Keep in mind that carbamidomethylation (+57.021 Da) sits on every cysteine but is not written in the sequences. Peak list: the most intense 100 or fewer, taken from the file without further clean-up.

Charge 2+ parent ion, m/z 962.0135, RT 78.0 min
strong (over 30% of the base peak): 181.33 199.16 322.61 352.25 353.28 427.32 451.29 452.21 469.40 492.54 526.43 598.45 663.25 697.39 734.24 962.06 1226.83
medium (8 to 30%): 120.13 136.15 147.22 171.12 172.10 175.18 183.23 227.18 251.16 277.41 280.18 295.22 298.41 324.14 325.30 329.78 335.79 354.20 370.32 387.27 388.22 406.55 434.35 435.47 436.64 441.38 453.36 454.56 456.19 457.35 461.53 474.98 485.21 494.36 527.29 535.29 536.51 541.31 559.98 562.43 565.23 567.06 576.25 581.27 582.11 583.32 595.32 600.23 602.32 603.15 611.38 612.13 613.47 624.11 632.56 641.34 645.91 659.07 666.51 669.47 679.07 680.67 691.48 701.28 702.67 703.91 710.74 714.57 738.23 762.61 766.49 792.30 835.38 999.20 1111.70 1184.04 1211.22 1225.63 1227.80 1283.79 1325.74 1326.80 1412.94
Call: GNPTVEVDLYTAK[Carbamyl]GLFR
P(correct): 0.90
Modified residues: carbamylation on K13
Chemical formula: C86H135N23O27
Share of listed intensity explained: 34%
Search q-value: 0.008
Precursor neutral mass: 1922.012 Da
Residues the ladder does not order: G1-T4, L9-K13, G14-L15
What each peak is: 175.18 = y(1) | 322.61 = y(2) | 492.54 = y(4) | 1111.70 = y(9) | 1226.83 = y(10) | 1325.74 = y(11) | 370.32 = b(4) | 469.40 = b(5) | 598.45 = b(6) | 697.39 = b(7) | 251.16 = b(3)-H2O | 352.25 = b(4)-H2O | 451.29 = b(5)-H2O | 581.27 = b(6)-NH3 | 441.38 = a(5) | 669.47 = a(7) | 663.25 = y(5) or y(11)++ | 120.13 = imm F | 136.15 = imm Y | 1227.80 = y(10) iso1 | 1326.80 = y(11) iso1

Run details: Sample origin: Mus musculus. Recorded for this sample: material: retina; genotype: RhoP23H/WT heterozygous; health: retinitis pigmentosa model (autosomal dominant). Proteins were subjected to digestion with trypsin. The instrument in this experiment was Orbitrap Fusion Lumos; ions were fragmented by HCD. Fragments were measured at unit resolution, so match them within 0.5 m/z.